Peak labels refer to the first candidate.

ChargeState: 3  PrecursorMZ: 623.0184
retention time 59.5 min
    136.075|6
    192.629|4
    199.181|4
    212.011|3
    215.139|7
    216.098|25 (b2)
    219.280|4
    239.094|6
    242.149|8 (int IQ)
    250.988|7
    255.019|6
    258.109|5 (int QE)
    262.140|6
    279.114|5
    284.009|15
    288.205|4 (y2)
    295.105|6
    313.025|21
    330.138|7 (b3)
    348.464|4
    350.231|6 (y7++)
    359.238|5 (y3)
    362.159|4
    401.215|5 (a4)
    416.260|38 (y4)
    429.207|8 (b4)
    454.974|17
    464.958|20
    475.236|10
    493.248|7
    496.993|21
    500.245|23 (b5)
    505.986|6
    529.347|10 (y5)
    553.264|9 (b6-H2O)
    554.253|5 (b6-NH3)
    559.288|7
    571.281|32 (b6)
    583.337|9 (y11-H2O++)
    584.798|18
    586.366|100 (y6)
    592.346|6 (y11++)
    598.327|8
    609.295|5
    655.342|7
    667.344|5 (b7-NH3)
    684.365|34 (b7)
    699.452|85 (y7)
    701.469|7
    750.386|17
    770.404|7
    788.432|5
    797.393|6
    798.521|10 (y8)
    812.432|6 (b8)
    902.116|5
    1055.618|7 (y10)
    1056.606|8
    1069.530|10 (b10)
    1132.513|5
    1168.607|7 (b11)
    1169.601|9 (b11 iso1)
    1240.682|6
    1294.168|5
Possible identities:
* SQNVAAIQEQVLGLGALR | firm
Elemental formula: C80H139N25O26
Precursor mass error: +0.6 ppm
Bond coverage: 14 of 17

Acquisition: Species of origin: Homo sapiens. Peptides were fragmented with HCD.